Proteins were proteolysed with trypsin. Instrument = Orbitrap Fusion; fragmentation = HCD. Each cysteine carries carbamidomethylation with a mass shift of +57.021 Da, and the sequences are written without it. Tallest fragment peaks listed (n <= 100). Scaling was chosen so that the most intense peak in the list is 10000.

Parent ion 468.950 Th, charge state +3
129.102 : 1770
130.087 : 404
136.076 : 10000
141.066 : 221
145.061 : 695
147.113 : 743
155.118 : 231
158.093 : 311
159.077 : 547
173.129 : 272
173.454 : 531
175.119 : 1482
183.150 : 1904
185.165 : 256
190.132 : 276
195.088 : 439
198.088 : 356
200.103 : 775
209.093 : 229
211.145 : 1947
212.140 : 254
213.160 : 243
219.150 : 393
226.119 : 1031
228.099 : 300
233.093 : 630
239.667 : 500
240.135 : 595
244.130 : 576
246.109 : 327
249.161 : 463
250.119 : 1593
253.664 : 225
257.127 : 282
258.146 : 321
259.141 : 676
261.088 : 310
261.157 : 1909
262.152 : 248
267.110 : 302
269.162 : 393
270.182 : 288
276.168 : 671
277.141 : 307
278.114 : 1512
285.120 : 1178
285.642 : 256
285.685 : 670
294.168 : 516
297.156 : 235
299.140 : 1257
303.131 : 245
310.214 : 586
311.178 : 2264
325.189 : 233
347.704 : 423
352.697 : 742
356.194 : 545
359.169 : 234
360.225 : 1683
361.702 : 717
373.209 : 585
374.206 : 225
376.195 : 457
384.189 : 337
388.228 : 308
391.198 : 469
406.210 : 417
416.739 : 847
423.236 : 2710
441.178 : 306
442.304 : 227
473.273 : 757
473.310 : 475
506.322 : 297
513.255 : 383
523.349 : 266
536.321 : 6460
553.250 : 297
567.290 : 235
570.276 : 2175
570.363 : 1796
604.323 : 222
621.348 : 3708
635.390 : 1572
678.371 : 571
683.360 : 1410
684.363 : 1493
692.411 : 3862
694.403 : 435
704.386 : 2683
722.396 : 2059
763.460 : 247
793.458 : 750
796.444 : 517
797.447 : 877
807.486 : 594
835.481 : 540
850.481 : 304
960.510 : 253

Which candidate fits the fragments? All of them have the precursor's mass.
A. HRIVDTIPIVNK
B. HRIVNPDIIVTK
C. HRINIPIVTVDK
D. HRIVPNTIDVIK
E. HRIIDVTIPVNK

A, sequence HRIVDTIPIVNK. Tally of matched b and y ions: 14 for A, 5 for B, 2 for C, 4 for D and 7 for E.

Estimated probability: 0.99
Annotation:
y1-H2O 129.102
y1-NH3 130.087
y1 147.113
y2-NH3 244.130
b4++ 253.664
y2 261.157
b2-NH3 277.141
y5++ 285.685
b2 294.168
internal-PIV 310.214
b5++ 311.178
b6-H2O++ 352.697
y3 360.225
b6++ 361.702
y4 473.310
b4 506.322
y5 570.363
b5-NH3 604.323
b5 621.348
a6 694.403
b6-H2O 704.386
b6 722.396
a7 807.486
b7 835.481